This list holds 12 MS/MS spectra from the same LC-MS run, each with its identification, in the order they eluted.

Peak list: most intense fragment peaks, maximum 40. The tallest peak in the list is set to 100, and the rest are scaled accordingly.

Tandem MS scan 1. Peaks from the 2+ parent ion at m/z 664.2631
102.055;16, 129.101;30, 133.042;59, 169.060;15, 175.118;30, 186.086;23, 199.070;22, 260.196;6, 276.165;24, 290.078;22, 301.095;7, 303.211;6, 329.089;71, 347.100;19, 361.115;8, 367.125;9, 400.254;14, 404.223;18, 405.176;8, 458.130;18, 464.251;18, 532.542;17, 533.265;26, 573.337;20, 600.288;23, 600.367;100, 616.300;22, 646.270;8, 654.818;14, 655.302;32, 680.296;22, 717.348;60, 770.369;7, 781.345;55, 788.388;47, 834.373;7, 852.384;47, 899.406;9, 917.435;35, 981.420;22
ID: EGC[+57.0215]EATM[+15.9949]EQTR (prob. 0.99)
Modifications: carbamidomethylation on C3 and oxidation on M7
Share of listed intensity explained: 58%
Backbone bonds with an ion: 8 of 10
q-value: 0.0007
Protein: PTN (MEDL_67929, A0A8S3VQP2)
Taxon: Mytilus edulis
Peak identities:
102.055;16 = a1, 129.101;30 = n/a, 133.042;59 = Imm-C(cam), 169.060;15 = b2-H2O, 175.118;30 = y1, 186.086;23 = n/a, 199.070;22 = n/a, 260.196;6 = n/a, 276.165;24 = y2, 290.078;22 = n/a, 301.095;7 = n/a, 303.211;6 = n/a, 329.089;71 = b3-H2O, 347.100;19 = b3, 361.115;8 = int C[+57.0215]EA, 367.125;9 = n/a, 400.254;14 = n/a, 404.223;18 = y3, 405.176;8 = n/a, 458.130;18 = b4-H2O, 464.251;18 = n/a, 532.542;17 = n/a, 533.265;26 = y4, 573.337;20 = n/a, 600.288;23 = n/a, 600.367;100 = n/a, 616.300;22 = y5-CH4SO, 646.270;8 = n/a, 654.818;14 = n/a, 655.302;32 = n/a, 680.296;22 = y5, 717.348;60 = y6-CH4SO, 770.369;7 = n/a, 781.345;55 = y6, 788.388;47 = y7-CH4SO, 834.373;7 = y7-H2O, 852.384;47 = y7, 899.406;9 = n/a, 917.435;35 = n/a, 981.420;22 = y8

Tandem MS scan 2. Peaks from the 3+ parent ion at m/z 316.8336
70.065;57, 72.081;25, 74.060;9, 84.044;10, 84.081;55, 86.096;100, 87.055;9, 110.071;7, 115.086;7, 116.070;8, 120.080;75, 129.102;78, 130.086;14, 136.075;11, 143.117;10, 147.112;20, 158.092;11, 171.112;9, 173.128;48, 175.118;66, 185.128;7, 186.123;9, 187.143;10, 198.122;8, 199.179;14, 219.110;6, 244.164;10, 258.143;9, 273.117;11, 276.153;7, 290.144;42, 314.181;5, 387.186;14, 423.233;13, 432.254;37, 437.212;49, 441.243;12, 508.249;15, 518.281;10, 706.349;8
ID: GGKPTAFDR (prob. 0.99)
Modifications: none
Share of listed intensity explained: 48%
Backbone bonds with an ion: 5 of 8
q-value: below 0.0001
Protein: ATP-dependent 6-phosphofructokinase (MEDL_38709, A0A8S3T2K9)
Taxon: Mytilus edulis
Peak identities:
70.065;57 = Imm-P, 72.081;25 = n/a, 74.060;9 = Imm-T, 84.044;10 = n/a, 84.081;55 = Imm-K-NH3, 86.096;100 = n/a, 87.055;9 = a2, 110.071;7 = n/a, 115.086;7 = n/a, 116.070;8 = n/a, 120.080;75 = Imm-F, 129.102;78 = n/a, 130.086;14 = n/a, 136.075;11 = n/a, 143.117;10 = n/a, 147.112;20 = n/a, 158.092;11 = y1-NH3, 171.112;9 = n/a, 173.128;48 = n/a, 175.118;66 = y1, 185.128;7 = n/a, 186.123;9 = int GK, 187.143;10 = n/a, 198.122;8 = n/a, 199.179;14 = n/a, 219.110;6 = y3 2+, 244.164;10 = n/a, 258.143;9 = n/a, 273.117;11 = y2-NH3, 276.153;7 = n/a, 290.144;42 = y2, 314.181;5 = n/a, 387.186;14 = n/a, 423.233;13 = b5-H2O, 432.254;37 = n/a, 437.212;49 = y3, 441.243;12 = b5, 508.249;15 = y4, 518.281;10 = n/a, 706.349;8 = y6

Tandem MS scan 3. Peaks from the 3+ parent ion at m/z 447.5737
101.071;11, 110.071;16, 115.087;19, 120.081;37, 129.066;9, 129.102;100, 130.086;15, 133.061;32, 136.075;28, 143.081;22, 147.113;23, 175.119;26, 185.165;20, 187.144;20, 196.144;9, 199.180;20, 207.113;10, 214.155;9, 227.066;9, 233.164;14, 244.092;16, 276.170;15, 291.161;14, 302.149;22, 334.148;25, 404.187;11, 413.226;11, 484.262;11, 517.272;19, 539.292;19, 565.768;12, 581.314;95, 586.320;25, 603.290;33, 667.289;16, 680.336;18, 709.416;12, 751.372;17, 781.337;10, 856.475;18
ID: DQQIFKPAHTR (prob. 0.99)
Modifications: none
Share of listed intensity explained: 37%
Backbone bonds with an ion: 8 of 10
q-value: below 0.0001
Protein: Phosphoinositide phospholipase C (MEDL_26753, A0A8S3RT83)
Taxon: Mytilus edulis
Peak identities:
101.071;11 = Imm-Q, 110.071;16 = Imm-H, 115.087;19 = n/a, 120.081;37 = Imm-F, 129.066;9 = n/a, 129.102;100 = n/a, 130.086;15 = n/a, 133.061;32 = n/a, 136.075;28 = n/a, 143.081;22 = n/a, 147.113;23 = n/a, 175.119;26 = y1, 185.165;20 = n/a, 187.144;20 = n/a, 196.144;9 = n/a, 199.180;20 = n/a, 207.113;10 = y3 2+, 214.155;9 = n/a, 227.066;9 = b2-NH3, 233.164;14 = n/a, 244.092;16 = b2, 276.170;15 = y2, 291.161;14 = y5 2+, 302.149;22 = n/a, 334.148;25 = n/a, 404.187;11 = n/a, 413.226;11 = y3, 484.262;11 = y4, 517.272;19 = int QQIF, 539.292;19 = n/a, 565.768;12 = n/a, 581.314;95 = y5, 586.320;25 = n/a, 603.290;33 = n/a, 667.289;16 = n/a, 680.336;18 = n/a, 709.416;12 = y6, 751.372;17 = n/a, 781.337;10 = n/a, 856.475;18 = y7

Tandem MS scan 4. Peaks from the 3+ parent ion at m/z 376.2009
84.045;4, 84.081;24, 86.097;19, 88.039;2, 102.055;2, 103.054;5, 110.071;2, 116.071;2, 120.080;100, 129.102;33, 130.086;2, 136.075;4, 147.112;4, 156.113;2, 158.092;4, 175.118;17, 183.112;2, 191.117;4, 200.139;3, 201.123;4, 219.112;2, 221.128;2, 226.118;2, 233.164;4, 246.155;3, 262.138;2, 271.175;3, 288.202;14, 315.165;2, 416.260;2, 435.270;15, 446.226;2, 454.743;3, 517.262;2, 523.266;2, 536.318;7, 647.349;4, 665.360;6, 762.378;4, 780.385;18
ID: FAKDETFLR (prob. 0.99)
Modifications: none
Share of listed intensity explained: 77%
Backbone bonds with an ion: 7 of 8
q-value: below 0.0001
Protein: Alpha-1,4 glucan phosphorylase (MEDL_3812, A0A8S3PZL0)
Taxon: Mytilus edulis
Peak identities:
84.045;4 = Imm-E-H2O, 84.081;24 = Imm-K-NH3, 86.097;19 = Imm-L/I, 88.039;2 = Imm-D, 102.055;2 = Imm-E, 103.054;5 = n/a, 110.071;2 = n/a, 116.071;2 = n/a, 120.080;100 = Imm-F, 129.102;33 = n/a, 130.086;2 = n/a, 136.075;4 = n/a, 147.112;4 = n/a, 156.113;2 = n/a, 158.092;4 = y1-NH3, 175.118;17 = y1, 183.112;2 = n/a, 191.117;4 = a2, 200.139;3 = int AK, 201.123;4 = n/a, 219.112;2 = b2, 221.128;2 = n/a, 226.118;2 = n/a, 233.164;4 = n/a, 246.155;3 = n/a, 262.138;2 = n/a, 271.175;3 = y2-NH3, 288.202;14 = y2, 315.165;2 = int AKD, 416.260;2 = n/a, 435.270;15 = y3, 446.226;2 = y7-NH3 2+, 454.743;3 = y7 2+, 517.262;2 = n/a, 523.266;2 = n/a, 536.318;7 = y4, 647.349;4 = y5-H2O, 665.360;6 = y5, 762.378;4 = y6-H2O, 780.385;18 = y6

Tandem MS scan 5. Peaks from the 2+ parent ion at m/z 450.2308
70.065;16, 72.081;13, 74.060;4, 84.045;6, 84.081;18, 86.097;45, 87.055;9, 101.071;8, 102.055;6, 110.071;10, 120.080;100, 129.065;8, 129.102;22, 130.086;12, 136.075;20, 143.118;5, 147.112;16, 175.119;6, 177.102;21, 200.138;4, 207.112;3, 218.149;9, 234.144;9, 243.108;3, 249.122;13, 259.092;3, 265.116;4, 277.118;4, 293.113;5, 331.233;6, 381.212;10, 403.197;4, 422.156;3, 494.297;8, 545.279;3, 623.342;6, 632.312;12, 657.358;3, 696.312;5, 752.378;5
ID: AGNYLFSK (prob. 0.90); FEEYLAK (prob. 0.05)
The evidence is split between these peptides.
Modifications: none
Share of listed intensity explained: 62%
Backbone bonds with an ion: 6 of 7
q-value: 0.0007
Protein: Latrophilin-like protein LAT-2 (MEDL_17209, A0A8S3R4M2)
Taxon: Mytilus edulis
Peak identities for the leading candidate:
70.065;16 = n/a, 72.081;13 = n/a, 74.060;4 = n/a, 84.045;6 = n/a, 84.081;18 = Imm-K-NH3, 86.097;45 = Imm-L/I, 87.055;9 = Imm-N, 101.071;8 = a2, 102.055;6 = n/a, 110.071;10 = n/a, 120.080;100 = Imm-F, 129.065;8 = b2, 129.102;22 = y1-H2O, 130.086;12 = y1-NH3, 136.075;20 = Imm-Y, 143.118;5 = n/a, 147.112;16 = y1, 175.119;6 = n/a, 177.102;21 = n/a, 200.138;4 = n/a, 207.112;3 = n/a, 218.149;9 = n/a, 234.144;9 = y2, 243.108;3 = b3, 249.122;13 = n/a, 259.092;3 = n/a, 265.116;4 = n/a, 277.118;4 = n/a, 293.113;5 = n/a, 331.233;6 = n/a, 381.212;10 = y3, 403.197;4 = n/a, 422.156;3 = n/a, 494.297;8 = y4, 545.279;3 = n/a, 623.342;6 = n/a, 632.312;12 = n/a, 657.358;3 = y5, 696.312;5 = n/a, 752.378;5 = n/a

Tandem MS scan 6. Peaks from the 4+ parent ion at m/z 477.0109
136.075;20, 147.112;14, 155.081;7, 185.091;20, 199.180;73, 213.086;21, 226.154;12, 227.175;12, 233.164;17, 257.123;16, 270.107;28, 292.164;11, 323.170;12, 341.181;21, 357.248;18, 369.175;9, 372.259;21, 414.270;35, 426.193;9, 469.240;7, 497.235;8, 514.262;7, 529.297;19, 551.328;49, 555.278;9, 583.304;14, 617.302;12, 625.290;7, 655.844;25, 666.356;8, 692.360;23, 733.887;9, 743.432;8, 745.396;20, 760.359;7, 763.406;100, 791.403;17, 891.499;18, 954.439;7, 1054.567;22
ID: LIPDGVGAQYKPDHGPLK (prob. 0.99)
Modifications: none
Share of listed intensity explained: 80%
Backbone bonds with an ion: 12 of 17
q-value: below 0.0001
Protein: RP-L10e (MEDL_14295, A0A8S3QUV2)
Taxon: Mytilus edulis
Peak identities:
136.075;20 = Imm-Y, 147.112;14 = y1, 155.081;7 = int GP, 185.091;20 = int PD-CO, 199.180;73 = a2, 213.086;21 = int PD, 226.154;12 = int KP, 227.175;12 = b2, 233.164;17 = n/a, 257.123;16 = int GAQ, 270.107;28 = int PDG, 292.164;11 = int YK, 323.170;12 = n/a, 341.181;21 = int KPD, 357.248;18 = y3, 369.175;9 = int PDGV, 372.259;21 = n/a, 414.270;35 = y4, 426.193;9 = n/a, 469.240;7 = n/a, 497.235;8 = int PDGVGA, 514.262;7 = n/a, 529.297;19 = n/a, 551.328;49 = y5, 555.278;9 = n/a, 583.304;14 = y10-NH3 2+, 617.302;12 = int PDHGPL, 625.290;7 = n/a, 655.844;25 = y12 2+, 666.356;8 = y6, 692.360;23 = n/a, 733.887;9 = y14 2+, 743.432;8 = n/a, 745.396;20 = y7-H2O, 760.359;7 = n/a, 763.406;100 = y7, 791.403;17 = y15 2+, 891.499;18 = y8, 954.439;7 = n/a, 1054.567;22 = y9

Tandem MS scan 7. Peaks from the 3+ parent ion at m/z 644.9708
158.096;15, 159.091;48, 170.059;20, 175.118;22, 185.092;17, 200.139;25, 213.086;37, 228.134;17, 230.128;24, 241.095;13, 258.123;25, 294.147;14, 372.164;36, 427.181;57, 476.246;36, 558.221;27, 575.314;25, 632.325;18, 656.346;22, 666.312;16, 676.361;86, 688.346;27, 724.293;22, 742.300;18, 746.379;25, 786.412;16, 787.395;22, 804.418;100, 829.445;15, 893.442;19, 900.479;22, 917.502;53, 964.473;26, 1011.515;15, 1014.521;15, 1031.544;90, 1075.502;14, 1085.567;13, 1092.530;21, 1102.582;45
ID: MPDVDPSVQANLDKEM[+15.9949]K (prob. 0.90)
Modifications: oxidation on M16
Share of listed intensity explained: 21%
Backbone bonds with an ion: 7 of 16
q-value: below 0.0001
Peak identities:
158.096;15 = n/a, 159.091;48 = n/a, 170.059;20 = n/a, 175.118;22 = n/a, 185.092;17 = n/a, 200.139;25 = n/a, 213.086;37 = n/a, 228.134;17 = n/a, 230.128;24 = n/a, 241.095;13 = n/a, 258.123;25 = n/a, 294.147;14 = y2, 372.164;36 = n/a, 427.181;57 = n/a, 476.246;36 = n/a, 558.221;27 = b5, 575.314;25 = n/a, 632.325;18 = n/a, 656.346;22 = y12-CH4SO 2+, 666.312;16 = y5, 676.361;86 = n/a, 688.346;27 = y12 2+, 724.293;22 = b7-H2O, 742.300;18 = b7, 746.379;25 = n/a, 786.412;16 = n/a, 787.395;22 = n/a, 804.418;100 = n/a, 829.445;15 = n/a, 893.442;19 = y7, 900.479;22 = y8-CH4SO, 917.502;53 = n/a, 964.473;26 = y8, 1011.515;15 = n/a, 1014.521;15 = n/a, 1031.544;90 = n/a, 1075.502;14 = y9-NH3, 1085.567;13 = n/a, 1092.530;21 = y9, 1102.582;45 = n/a

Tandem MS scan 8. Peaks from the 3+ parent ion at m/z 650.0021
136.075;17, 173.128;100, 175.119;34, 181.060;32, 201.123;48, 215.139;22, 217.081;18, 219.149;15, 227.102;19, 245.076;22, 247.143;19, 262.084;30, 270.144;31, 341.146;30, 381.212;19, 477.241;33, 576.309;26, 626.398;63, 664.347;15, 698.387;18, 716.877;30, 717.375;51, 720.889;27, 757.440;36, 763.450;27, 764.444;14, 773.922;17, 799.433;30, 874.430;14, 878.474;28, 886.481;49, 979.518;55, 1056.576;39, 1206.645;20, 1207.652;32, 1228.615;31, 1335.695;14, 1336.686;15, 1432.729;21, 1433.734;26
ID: NM[+15.9949]FVLVDADKTGFISFK (prob. 0.90)
Modifications: oxidation on M2
Share of listed intensity explained: 14%
Backbone bonds with an ion: 7 of 16
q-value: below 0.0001
Protein: DUOX (MEDL_49121, A0A8S3TS27)
Taxon: Mytilus edulis
Peak identities:
136.075;17 = n/a, 173.128;100 = n/a, 175.119;34 = n/a, 181.060;32 = n/a, 201.123;48 = n/a, 215.139;22 = n/a, 217.081;18 = n/a, 219.149;15 = n/a, 227.102;19 = n/a, 245.076;22 = n/a, 247.143;19 = n/a, 262.084;30 = b2, 270.144;31 = n/a, 341.146;30 = n/a, 381.212;19 = y3, 477.241;33 = n/a, 576.309;26 = n/a, 626.398;63 = n/a, 664.347;15 = y12 2+, 698.387;18 = y6, 716.877;30 = n/a, 717.375;51 = n/a, 720.889;27 = y13 2+, 757.440;36 = n/a, 763.450;27 = n/a, 764.444;14 = n/a, 773.922;17 = n/a, 799.433;30 = y7, 874.430;14 = n/a, 878.474;28 = n/a, 886.481;49 = n/a, 979.518;55 = n/a, 1056.576;39 = n/a, 1206.645;20 = n/a, 1207.652;32 = n/a, 1228.615;31 = y11, 1335.695;14 = n/a, 1336.686;15 = n/a, 1432.729;21 = n/a, 1433.734;26 = n/a

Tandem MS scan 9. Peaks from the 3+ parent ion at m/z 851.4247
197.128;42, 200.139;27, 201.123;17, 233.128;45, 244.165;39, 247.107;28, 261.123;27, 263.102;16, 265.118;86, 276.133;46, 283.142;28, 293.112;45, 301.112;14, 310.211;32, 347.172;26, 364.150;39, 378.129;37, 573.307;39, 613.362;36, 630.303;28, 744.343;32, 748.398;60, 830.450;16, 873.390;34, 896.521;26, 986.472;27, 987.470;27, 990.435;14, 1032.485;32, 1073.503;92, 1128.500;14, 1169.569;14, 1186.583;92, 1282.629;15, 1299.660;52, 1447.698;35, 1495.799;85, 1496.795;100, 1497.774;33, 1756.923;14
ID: EYAFQASPYPVILSIENHC[+57.0215]SVK (prob. 0.90)
Modifications: carbamidomethylation on C19
Share of listed intensity explained: 69%
Backbone bonds with an ion: 10 of 21
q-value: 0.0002
Peak identities:
197.128;42 = int PV, 200.139;27 = n/a, 201.123;17 = int LS, 233.128;45 = int PY-CO, 244.165;39 = n/a, 247.107;28 = n/a, 261.123;27 = int PY, 263.102;16 = n/a, 265.118;86 = a2, 276.133;46 = int FQ, 283.142;28 = n/a, 293.112;45 = b2, 301.112;14 = n/a, 310.211;32 = int PVI, 347.172;26 = int AFQ, 364.150;39 = b3, 378.129;37 = n/a, 573.307;39 = n/a, 613.362;36 = n/a, 630.303;28 = y5, 744.343;32 = y6, 748.398;60 = y13 2+, 830.450;16 = n/a, 873.390;34 = y7, 896.521;26 = n/a, 986.472;27 = y8, 987.470;27 = y8 isotope, 990.435;14 = n/a, 1032.485;32 = n/a, 1073.503;92 = y9, 1128.500;14 = n/a, 1169.569;14 = y10-NH3, 1186.583;92 = y10, 1282.629;15 = n/a, 1299.660;52 = y11, 1447.698;35 = n/a, 1495.799;85 = y13, 1496.795;100 = y13 isotope, 1497.774;33 = n/a, 1756.923;14 = n/a

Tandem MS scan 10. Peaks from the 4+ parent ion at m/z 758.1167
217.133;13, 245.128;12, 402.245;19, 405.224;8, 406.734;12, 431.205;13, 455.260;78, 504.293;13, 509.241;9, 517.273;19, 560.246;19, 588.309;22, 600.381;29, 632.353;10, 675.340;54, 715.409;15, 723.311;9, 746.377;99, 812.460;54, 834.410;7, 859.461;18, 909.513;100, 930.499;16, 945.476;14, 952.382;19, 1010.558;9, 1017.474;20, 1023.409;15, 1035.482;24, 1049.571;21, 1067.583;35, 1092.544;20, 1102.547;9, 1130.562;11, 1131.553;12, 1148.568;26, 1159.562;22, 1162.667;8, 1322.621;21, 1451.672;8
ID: GPHLVQSDNSIPFWEYGGDAIASADNIR (prob. 0.99)
Modifications: none
Share of listed intensity explained: 53%
Backbone bonds with an ion: 17 of 27
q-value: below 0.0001
Peak identities:
217.133;13 = int PF-CO, 245.128;12 = int PF, 402.245;19 = y3, 405.224;8 = b4, 406.734;12 = n/a, 431.205;13 = int PFW, 455.260;78 = n/a, 504.293;13 = b5, 509.241;9 = b10-H2O 2+, 517.273;19 = y4, 560.246;19 = int PFWE, 588.309;22 = y5, 600.381;29 = n/a, 632.353;10 = b6, 675.340;54 = y6, 715.409;15 = n/a, 723.311;9 = int PFWEY, 746.377;99 = y7, 812.460;54 = n/a, 834.410;7 = b8, 859.461;18 = y8, 909.513;100 = n/a, 930.499;16 = y9, 945.476;14 = n/a, 952.382;19 = n/a, 1010.558;9 = n/a, 1017.474;20 = b10-H2O, 1023.409;15 = n/a, 1035.482;24 = b10, 1049.571;21 = n/a, 1067.583;35 = n/a, 1092.544;20 = n/a, 1102.547;9 = y11, 1130.562;11 = b11-H2O, 1131.553;12 = n/a, 1148.568;26 = b11, 1159.562;22 = y12, 1162.667;8 = n/a, 1322.621;21 = y13, 1451.672;8 = y14
Probably co-isolated: VGVAGFAGATGGFIGTPPDLVNVR (3+), giving 600.38 y5, 715.41 y6, 812.46 y7, 909.51 y8, 945.48 b12, 1010.56 y9, 1067.58 y10, 1092.54 b13

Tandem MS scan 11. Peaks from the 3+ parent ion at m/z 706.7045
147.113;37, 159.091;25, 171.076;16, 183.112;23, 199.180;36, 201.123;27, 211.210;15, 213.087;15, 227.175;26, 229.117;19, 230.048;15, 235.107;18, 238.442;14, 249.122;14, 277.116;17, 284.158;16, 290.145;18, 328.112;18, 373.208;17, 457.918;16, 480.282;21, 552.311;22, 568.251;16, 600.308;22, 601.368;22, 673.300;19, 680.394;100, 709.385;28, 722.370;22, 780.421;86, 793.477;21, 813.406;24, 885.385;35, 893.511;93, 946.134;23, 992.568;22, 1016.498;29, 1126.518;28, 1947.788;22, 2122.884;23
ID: LLESDDPDLQVLATQSFVK (prob. 0.99)
Modifications: none
Share of listed intensity explained: 51%
Backbone bonds with an ion: 9 of 18
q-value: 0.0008
Protein: EFR3 (MEDL_44785, A0A8S3TLF2)
Taxon: Mytilus edulis
Peak identities:
147.113;37 = y1, 159.091;25 = n/a, 171.076;16 = n/a, 183.112;23 = n/a, 199.180;36 = a2, 201.123;27 = int DL-CO, 211.210;15 = n/a, 213.087;15 = int DP, 227.175;26 = b2, 229.117;19 = int DL, 230.048;15 = n/a, 235.107;18 = int SF, 238.442;14 = n/a, 249.122;14 = n/a, 277.116;17 = n/a, 284.158;16 = n/a, 290.145;18 = n/a, 328.112;18 = int DDP, 373.208;17 = n/a, 457.918;16 = n/a, 480.282;21 = y4, 552.311;22 = y10-NH3 2+, 568.251;16 = n/a, 600.308;22 = n/a, 601.368;22 = n/a, 673.300;19 = b6, 680.394;100 = n/a, 709.385;28 = y6, 722.370;22 = n/a, 780.421;86 = y7, 793.477;21 = n/a, 813.406;24 = n/a, 885.385;35 = b8, 893.511;93 = y8, 946.134;23 = n/a, 992.568;22 = y9, 1016.498;29 = n/a, 1126.518;28 = b10, 1947.788;22 = n/a, 2122.884;23 = n/a

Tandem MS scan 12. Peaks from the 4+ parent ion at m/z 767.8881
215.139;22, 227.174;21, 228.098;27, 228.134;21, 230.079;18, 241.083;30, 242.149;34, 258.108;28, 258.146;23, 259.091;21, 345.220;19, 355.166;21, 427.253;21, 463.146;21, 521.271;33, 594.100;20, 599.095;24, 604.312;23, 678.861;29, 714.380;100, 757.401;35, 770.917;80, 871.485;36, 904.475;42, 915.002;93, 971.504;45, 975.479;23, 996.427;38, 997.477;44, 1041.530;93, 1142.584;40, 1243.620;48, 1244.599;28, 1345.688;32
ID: QLEEEQEQLNSSLLALTTHFAHVQFR (prob. 0.90)
Modifications: none
Share of listed intensity explained: 62%
Backbone bonds with an ion: 10 of 25
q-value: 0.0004
Protein: RUN domain-containing protein 1 (MEDL_37790, A0A8S3SYB6)
Taxon: Mytilus edulis
Peak identities:
215.139;22 = int LT, 227.174;21 = int LL, 228.098;27 = n/a, 228.134;21 = int LN, 230.079;18 = n/a, 241.083;30 = int EE-H2O, 242.149;34 = b2, 258.108;28 = int EQ, 258.146;23 = n/a, 259.091;21 = int EE, 345.220;19 = n/a, 355.166;21 = n/a, 427.253;21 = n/a, 463.146;21 = n/a, 521.271;33 = y8 2+, 594.100;20 = n/a, 599.095;24 = n/a, 604.312;23 = n/a, 678.861;29 = y11 2+, 714.380;100 = y12 2+, 757.401;35 = y6, 770.917;80 = y13 2+, 871.485;36 = n/a, 904.475;42 = y7, 915.002;93 = n/a, 971.504;45 = y17 2+, 975.479;23 = n/a, 996.427;38 = b8-H2O, 997.477;44 = n/a, 1041.530;93 = y8, 1142.584;40 = y9, 1243.620;48 = y10, 1244.599;28 = n/a, 1345.688;32 = n/a

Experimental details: Sampled organism(s): Mytilus edulis. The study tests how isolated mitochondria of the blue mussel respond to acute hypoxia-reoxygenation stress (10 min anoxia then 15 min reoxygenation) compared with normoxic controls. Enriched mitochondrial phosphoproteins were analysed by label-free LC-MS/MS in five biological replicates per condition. The sample: material: digestive gland mitochondria; extract: phosphoprotein enrichment; treatment: normoxic control. Enzyme used for proteolysis: trypsin. Acquisition was done on Q Exactive.